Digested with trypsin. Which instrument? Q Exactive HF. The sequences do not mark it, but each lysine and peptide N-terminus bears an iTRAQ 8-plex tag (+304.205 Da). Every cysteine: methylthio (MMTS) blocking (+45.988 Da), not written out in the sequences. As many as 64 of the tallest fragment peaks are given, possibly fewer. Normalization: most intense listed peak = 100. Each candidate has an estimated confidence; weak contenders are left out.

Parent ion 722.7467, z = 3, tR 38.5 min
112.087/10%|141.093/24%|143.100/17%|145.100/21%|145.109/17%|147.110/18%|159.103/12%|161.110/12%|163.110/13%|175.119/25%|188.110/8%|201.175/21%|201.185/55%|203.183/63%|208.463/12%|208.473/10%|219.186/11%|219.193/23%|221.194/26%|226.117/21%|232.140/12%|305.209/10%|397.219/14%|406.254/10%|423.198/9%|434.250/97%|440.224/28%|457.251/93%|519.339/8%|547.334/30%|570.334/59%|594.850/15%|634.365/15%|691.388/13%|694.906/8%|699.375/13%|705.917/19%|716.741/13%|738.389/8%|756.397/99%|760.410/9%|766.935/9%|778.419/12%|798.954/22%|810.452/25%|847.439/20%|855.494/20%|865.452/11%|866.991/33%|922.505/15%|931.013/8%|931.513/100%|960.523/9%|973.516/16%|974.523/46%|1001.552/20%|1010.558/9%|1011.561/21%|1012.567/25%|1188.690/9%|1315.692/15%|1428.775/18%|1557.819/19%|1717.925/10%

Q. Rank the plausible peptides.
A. ELSGSSLKGELPQGR [confident, 99%]

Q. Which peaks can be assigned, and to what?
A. 756.397: y(7), 434.250: b(1), 457.251: y(4), 570.334: y(5), 866.991: y(14)^2+, 547.334: b(2), 440.224: y(4)-17, 810.452: y(13)^2+, 175.119: y(1), 798.954: b(10)^2+, 226.117: internal-PQ, 847.439: b(6)-18, 855.494: b(11)^2+, 705.917: b(8)^2+, 594.850: y(8)^2+, 634.365: b(3), 691.388: b(4), 699.375: y(6), 716.741: precursor-18^3+, 778.419: b(5), 232.140: y(2), 865.452: b(6), 305.209: intact tag, 112.087: imm. R-17, 406.254: a(1), 766.935: y(12)^2+, 760.410: b(5)-18, 1188.690: y(8), 960.523: b(7)-18, 519.339: a(2), 694.906: y(10)^2+, 738.389: y(7)-18